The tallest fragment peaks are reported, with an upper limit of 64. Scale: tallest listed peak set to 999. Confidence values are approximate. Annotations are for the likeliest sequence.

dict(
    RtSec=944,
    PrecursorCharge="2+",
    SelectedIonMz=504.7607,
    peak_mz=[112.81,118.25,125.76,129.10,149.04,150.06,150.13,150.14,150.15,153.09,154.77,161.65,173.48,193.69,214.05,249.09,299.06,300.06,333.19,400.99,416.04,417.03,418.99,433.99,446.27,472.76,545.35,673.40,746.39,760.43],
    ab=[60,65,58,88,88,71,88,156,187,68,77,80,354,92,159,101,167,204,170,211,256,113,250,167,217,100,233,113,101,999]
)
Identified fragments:
- b2, 249.09
- y3, 333.19
- y4, 446.27
- p-64^2, 472.76
- y5, 545.35
- y6, 673.40
- y7, 760.43
Possible peptides:
1. TM[+15.9949]SQVISAR - 99%
Mods: oxidation on M2
Monoisotopic mass: 1007.5070 Da
Precursor error: -0.1 ppm
Explained intensity: 38%
Bonds covered: 5 of 8
Protein: Aspartokinase (hom3, B6JWV6)
Position in protein: 294-302
Precursor neutral mass: 1007.507 Da
Cleavage: one end was not made by the enzyme

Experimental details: Derived from Schizosaccharomyces japonicus. Recorded for this sample: material: vegetative cells; genotype: parental strain (untagged); treatment: no bait (parental control); extract: streptavidin enrichment of biotinylated proteins. For digestion, trypsin was used. Mass spectrometer Orbitrap Fusion, fragmentation HCD.